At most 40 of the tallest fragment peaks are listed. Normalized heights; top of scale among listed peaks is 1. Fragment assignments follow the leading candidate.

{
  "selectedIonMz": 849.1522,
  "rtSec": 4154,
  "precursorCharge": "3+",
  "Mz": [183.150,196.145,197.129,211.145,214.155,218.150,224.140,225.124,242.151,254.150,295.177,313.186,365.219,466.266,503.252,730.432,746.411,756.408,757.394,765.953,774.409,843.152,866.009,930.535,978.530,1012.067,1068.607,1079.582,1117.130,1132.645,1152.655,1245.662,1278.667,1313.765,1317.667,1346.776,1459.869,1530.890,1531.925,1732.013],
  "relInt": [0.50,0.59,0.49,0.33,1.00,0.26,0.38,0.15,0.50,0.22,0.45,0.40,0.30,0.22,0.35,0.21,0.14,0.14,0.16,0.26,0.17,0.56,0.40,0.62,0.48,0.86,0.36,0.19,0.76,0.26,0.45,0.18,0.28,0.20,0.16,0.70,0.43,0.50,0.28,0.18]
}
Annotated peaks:
218.15	y2
365.22	y3
466.27	y4
1132.65	y10
1346.78	y12
1459.87	y13
730.43	y13++
1530.89	y14
765.95	y14++
866.01	y16++
930.54	y17++
1012.07	y18++
1068.61	y19++
1117.13	y20++
1152.66	y21++
242.15	b2
313.19	b3
224.14	b2-H2O
225.12	b2-NH3
295.18	b3-H2O
214.16	a2
843.15	prec-H2O+++
183.15	internal PL-CO
211.15	internal PL
503.25	internal PLYE
Best match: QIAPLYESLAITLSRPNLVTFAK
Conf.: near certain
Other contenders: none close
Mods: none
Elemental formula: C118H193N29O33
Precursor mass error: +1.3 ppm
Share of listed intensity explained: 74%
Protein match: Thioredoxin (FUG_LOCUS257801, A0A2H3GE70)
Order not shown by the fragments: Q1-I2, S8-L9, T12-L13, S14-V19, A22-K23

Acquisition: Sample from Fusarium graminearum. The sample: extract: stress granule-enriched fraction. The sample was digested using trypsin. Acquisition instrument: Q Exactive.